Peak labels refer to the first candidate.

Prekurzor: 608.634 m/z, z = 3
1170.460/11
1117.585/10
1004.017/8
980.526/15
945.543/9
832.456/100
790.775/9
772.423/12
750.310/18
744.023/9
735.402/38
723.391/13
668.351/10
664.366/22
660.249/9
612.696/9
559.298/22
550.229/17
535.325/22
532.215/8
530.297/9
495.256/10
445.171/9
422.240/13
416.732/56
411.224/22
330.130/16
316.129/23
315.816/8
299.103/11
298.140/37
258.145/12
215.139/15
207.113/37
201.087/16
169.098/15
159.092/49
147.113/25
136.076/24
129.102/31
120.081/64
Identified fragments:
  832.46 y7
  120.08 imm. F
  416.73 y7(2+)
  159.09 imm. W
  735.40 y6
  207.11 a2
  298.14 int. PAE
  129.10 y1-H2O
  147.11 y1
  316.13 int. WE
  411.22 int. AELP
  664.37 y5
  535.33 y4
  750.31 b6
  550.23 b4
  201.09 int. EA
  330.13 int. EEA
  169.10 int. PA
  422.24 y3
  258.15 y2-NH3
  445.17 int. WEE
  945.54 y8
  532.22 b4-H2O
Peptide candidates: {"SFWEEAELPAELFQK": 0.99}
Modifications: none | Molecular formula: C86H122N18O26 | Monoisotopic mass: 1822.8778 Da | Intensity explained: 75% | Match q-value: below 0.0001 | Organism: Homo sapiens

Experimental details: The biological source of the sample is Homo sapiens. The sample: strain: MDA-MB-231; material: cell lysate; extract: RNA pull-down with biotinylated antisense probe, on-bead tryptic digest. Proteolytic enzyme: trypsin. Data were collected with HCD fragmentation on Orbitrap Exploris 480.